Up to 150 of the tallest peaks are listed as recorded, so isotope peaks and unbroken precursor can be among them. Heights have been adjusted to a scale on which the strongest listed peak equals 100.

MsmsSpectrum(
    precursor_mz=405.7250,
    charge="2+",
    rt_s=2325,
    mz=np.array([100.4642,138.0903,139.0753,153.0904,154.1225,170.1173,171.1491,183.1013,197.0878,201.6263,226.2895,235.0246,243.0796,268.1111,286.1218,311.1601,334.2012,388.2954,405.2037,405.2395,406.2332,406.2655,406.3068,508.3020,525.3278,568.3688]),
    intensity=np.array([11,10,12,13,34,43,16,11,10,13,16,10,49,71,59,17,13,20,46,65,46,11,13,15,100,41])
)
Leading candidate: MPGPRPR
Match confidence: about even
Lower-ranked matches: n/a
Observed mass: 809.435 Da
Assigned peaks: b3-H2O at 268.1111 | b3 at 286.1218 | y4-NH3 at 508.3020 | y4 at 525.3278

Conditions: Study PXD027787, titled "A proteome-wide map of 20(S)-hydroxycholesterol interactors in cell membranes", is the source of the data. The sample was prepared from Mus musculus. Recorded for this sample: strain: NIH3T3; material: cell lysate; extract: biotinylated 20(S)-hydroxycholesterol probe pulldown. The peptides come from proteins digested with trypsin. MS/MS fragmentation: HCD.